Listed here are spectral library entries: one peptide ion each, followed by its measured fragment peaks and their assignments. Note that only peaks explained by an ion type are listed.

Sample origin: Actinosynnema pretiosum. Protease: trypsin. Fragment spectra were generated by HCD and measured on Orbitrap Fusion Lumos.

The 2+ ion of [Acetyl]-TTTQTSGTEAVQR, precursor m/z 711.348
101.070: 14% <immonium Q>
116.070: 9% <a(1)>
158.091: 13% <y(1)-17>
175.119: 89% <y(1)>
227.102: 42% <b(2)-18>
230.113: 24% <int. TQ>
286.150: 34% <y(2)-17>
303.177: 33% <y(2)>
328.149: 39% <b(3)-18>
359.156: 14% <int. GTEA>
402.245: 23% <y(3)>
473.279: 62% <y(4)>
602.323: 31% <y(5)>
760.393: 60% <y(7)>
847.422: 90% <y(8)>
948.471: 100% <y(9)>
1059.509: 31% <y(10)-17>
1076.529: 27% <y(10)>
ID confidence: secure

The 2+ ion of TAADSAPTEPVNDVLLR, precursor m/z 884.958
145.096: 16% <a(2)>
171.112: 9% <int. PT-28>
173.092: 26% <b(2)>
175.119: 28% <y(1)>
181.097: 10% <int. PT-18>
199.107: 10% <int. PT>
258.108: 6% <int. AAD>
310.138: 11% <int. PTE-18>
311.170: 11% <int. PVN>
328.150: 7% <int. PTE>
341.144: 6% <b(4)-18>
359.160: 7% <b(4)>
401.280: 7% <y(3)>
426.198: 24% <int. PVND>
500.356: 37% <y(4)>
525.262: 7% <int. PVNDV>
615.379: 8% <y(5)>
729.424: 9% <y(6)>
925.546: 80% <y(8)>
1054.591: 11% <y(9)>
1155.635: 16% <y(10)>
1252.680: 100% <y(11)>
1410.749: 9% <y(13)>
ID confidence: secure